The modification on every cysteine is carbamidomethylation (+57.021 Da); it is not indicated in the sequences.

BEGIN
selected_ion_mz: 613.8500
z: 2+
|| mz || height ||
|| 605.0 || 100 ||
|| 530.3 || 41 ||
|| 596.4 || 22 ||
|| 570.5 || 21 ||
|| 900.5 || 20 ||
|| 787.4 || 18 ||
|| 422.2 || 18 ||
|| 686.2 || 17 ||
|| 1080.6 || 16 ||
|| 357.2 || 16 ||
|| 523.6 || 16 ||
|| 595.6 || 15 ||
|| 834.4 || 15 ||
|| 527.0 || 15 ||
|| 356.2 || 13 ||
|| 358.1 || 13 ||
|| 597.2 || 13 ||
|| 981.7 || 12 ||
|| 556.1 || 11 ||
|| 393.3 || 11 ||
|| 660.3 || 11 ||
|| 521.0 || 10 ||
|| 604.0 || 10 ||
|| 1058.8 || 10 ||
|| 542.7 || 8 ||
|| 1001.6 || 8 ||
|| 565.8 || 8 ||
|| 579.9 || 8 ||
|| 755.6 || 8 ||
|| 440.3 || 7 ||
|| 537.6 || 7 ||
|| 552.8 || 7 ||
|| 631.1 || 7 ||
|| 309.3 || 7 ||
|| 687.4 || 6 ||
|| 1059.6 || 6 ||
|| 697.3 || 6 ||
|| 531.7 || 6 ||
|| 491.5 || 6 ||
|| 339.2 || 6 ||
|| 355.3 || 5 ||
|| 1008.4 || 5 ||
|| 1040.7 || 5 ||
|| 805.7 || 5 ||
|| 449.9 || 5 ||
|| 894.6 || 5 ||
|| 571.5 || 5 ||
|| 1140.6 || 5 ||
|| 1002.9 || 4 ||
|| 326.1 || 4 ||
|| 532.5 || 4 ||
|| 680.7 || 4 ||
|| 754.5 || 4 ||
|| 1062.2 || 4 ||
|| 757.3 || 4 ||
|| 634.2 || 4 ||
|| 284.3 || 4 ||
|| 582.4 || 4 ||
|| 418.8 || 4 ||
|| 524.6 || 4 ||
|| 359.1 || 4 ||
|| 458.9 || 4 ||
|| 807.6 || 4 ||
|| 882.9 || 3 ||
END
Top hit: PAGTLTGVHFVK, 99%
Modifications: none | Formula: C57H91N15O15 | Theoretical neutral mass: 1225.6819 Da | Explained intensity: 46% | Peptide ends: one end was not made by the enzyme | Residues whose order the peaks leave open: P1-A2, T6-V8
Ions assigned:
m/z 309.3: b4-H2O
m/z 393.3: y3
m/z 422.2: b5-H2O
m/z 440.3: b5
m/z 521.0: y10-H2O++
m/z 530.3: y4
m/z 605.0: precursor-H2O++
m/z 697.3: b8
m/z 787.4: y7
m/z 834.4: b9
m/z 900.5: y8
m/z 981.7: b10
m/z 1001.6: y9
m/z 1040.7: y10-H2O
m/z 1058.8: y10
m/z 1059.6: y10 isotope
m/z 1080.6: b11

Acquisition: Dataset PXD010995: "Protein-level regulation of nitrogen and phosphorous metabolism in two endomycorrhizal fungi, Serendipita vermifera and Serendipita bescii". Species: Serendipita vermifera MAFF 305830. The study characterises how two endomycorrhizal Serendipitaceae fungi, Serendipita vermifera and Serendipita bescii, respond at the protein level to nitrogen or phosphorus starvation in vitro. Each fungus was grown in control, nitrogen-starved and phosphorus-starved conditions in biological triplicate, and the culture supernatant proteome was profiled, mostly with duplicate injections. Recorded for this sample: method: 2D LC-MS/MS, LTQ Orbitrap. Protease for the digest: trypsin. MS2 resolution: low (0.5 m/z tolerance).